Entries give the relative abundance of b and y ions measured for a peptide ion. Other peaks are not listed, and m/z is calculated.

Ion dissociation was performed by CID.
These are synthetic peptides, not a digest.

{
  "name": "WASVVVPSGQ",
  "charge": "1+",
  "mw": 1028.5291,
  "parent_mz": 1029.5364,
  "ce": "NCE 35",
  "MZ": [388.1827, 444.2242, 487.2511, 543.2925, 586.3195, 642.3610, 685.3879, 739.4138, 772.4199, 826.4457, 883.4672],
  "abundance": [100, 2, 44, 19, 13, 67, 5, 4, 16, 9, 40],
  "assignment": ["y4", "b4", "y5", "b5", "y6", "b6", "y7", "b7", "y8", "b8", "b9"]
}

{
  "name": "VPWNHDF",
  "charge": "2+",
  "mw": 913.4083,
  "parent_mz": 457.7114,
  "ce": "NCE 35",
  "MZ": [166.0863, 197.1284, 281.1132, 359.6508, 375.1719, 383.2078, 408.1772, 418.1721, 532.2150, 634.3096, 718.2944, 749.3365, 815.3471],
  "abundance": [3, 4, 3, 5, 13, 3, 100, 2, 2, 4, 15, 3, 9],
  "assignment": ["y1", "b2", "y2", "y5^2", "b6^2", "b3", "y6^2", "y3", "y4", "b5", "y5", "b6", "y6"]
}

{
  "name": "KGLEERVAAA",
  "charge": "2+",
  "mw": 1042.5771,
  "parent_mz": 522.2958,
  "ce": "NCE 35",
  "MZ": [161.0921, 186.1237, 299.2078, 357.2007, 406.7349, 428.2504, 429.7376, 442.2534, 477.7720, 487.2987, 557.2930, 616.3413, 713.3940, 745.3839, 812.4625, 858.4680, 883.4996, 915.4894],
  "abundance": [2, 2, 3, 4, 6, 19, 2, 43, 69, 34, 3, 35, 3, 21, 3, 19, 5, 100],
  "assignment": ["y2", "b2", "b3", "b6^2", "b7^2", "b4", "y8^2", "b8^2", "b9^2", "y5", "b5", "y6", "b6", "y7", "b7", "y8", "b8", "y9"]
}